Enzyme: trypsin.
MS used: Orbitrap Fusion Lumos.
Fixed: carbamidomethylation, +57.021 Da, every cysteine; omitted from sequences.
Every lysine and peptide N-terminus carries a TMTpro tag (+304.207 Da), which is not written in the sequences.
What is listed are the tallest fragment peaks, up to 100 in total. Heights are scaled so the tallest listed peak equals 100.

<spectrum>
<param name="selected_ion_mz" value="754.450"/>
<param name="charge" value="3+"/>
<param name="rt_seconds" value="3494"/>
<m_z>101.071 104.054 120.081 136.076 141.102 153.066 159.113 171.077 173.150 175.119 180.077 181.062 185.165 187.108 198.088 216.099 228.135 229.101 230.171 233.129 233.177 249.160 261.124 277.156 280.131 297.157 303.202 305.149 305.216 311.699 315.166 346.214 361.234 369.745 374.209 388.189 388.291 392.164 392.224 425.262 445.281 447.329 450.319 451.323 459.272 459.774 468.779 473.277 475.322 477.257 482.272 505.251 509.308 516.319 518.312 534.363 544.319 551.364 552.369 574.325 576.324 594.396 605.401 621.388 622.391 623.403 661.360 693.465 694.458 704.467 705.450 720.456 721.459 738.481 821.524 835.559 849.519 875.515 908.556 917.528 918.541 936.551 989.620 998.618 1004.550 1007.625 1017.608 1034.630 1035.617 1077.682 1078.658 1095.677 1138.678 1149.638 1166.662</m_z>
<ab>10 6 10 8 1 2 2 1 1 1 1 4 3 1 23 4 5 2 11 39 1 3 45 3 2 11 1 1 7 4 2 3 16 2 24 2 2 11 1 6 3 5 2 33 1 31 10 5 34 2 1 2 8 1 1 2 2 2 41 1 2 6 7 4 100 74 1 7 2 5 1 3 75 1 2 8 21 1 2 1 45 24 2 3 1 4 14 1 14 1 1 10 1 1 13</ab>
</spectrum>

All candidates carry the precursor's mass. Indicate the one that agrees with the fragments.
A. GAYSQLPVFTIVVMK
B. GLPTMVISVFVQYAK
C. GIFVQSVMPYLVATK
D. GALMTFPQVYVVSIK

C
b and y ions matched: 1 for A, 2 for B, 13 for C and 1 for D.

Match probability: 99%
Peak annotations: [(101.07, "imm Q"), (104.05, "imm M"), (120.08, "imm F"), (136.08, "imm Y"), (159.11, "internal SV-CO"), (187.11, "internal SV"), (198.09, "internal QS-H2O"), (216.10, "internal QS"), (228.14, "internal VQ"), (229.10, "internal MP"), (233.13, "internal PY-CO"), (249.16, "internal YL-CO"), (261.12, "internal PY"), (277.16, "internal YL"), (297.16, "internal VQS-H2O"), (303.20, "y3-H2O²⁺"), (305.22, "cleaved tag"), (315.17, "internal VQS"), (374.21, "internal PYL"), (392.16, "internal MPY"), (447.33, "a2"), (451.32, "y1"), (473.28, "internal PYLV"), (475.32, "b2"), (505.25, "internal MPYL"), (534.36, "y2-H2O"), (552.37, "y2"), (594.40, "a3"), (605.40, "y3-H2O"), (622.39, "b3"), (623.40, "y3"), (693.47, "a4"), (704.47, "y4-H2O"), (705.45, "y4-NH3"), (721.46, "b4"), (821.52, "a5"), (835.56, "y5"), (849.52, "b5"), (908.56, "a6"), (918.54, "b6-H2O"), (936.55, "b6"), (998.62, "y6"), (1007.63, "a7"), (1017.61, "b7-H2O"), (1035.62, "b7"), (1078.66, "y7-NH3"), (1095.68, "y7"), (1149.64, "b8-NH3"), (1166.66, "b8")]